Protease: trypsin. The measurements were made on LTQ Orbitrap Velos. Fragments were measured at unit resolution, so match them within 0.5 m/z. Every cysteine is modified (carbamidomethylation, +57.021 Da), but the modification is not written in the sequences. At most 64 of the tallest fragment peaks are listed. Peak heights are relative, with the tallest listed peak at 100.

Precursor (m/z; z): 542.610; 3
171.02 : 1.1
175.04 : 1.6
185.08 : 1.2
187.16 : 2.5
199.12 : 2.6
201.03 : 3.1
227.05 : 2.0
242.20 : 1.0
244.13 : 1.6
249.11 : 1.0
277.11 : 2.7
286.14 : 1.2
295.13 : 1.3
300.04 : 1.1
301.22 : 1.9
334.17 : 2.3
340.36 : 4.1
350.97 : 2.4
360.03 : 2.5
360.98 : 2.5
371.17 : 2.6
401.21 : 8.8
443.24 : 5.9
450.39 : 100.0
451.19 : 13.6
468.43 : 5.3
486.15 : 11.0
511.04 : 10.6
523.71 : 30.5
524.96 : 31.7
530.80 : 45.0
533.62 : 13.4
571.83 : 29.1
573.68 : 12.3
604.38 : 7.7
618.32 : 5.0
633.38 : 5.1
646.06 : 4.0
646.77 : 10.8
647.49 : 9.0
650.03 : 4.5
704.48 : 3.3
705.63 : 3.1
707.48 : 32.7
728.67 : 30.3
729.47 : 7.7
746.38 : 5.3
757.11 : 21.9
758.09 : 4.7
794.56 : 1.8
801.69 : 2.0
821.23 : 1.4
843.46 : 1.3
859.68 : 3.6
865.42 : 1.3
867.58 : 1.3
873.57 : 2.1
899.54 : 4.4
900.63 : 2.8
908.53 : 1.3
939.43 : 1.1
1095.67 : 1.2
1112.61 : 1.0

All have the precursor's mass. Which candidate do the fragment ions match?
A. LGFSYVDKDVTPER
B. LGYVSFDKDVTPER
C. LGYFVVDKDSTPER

Option C. Matching the b and y ions to the spectrum gives 7 for A, 9 for B and 13 for C.

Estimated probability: 0.99
Peak assignments: 334.17 is b3, 401.21 is y3, 486.15 is y12+++, 523.71 is y9++, 573.68 is y10++, 604.38 is b11-H2O++, 646.77 is y11++, 704.48 is y6, 728.67 is y12++, 757.11 is y13++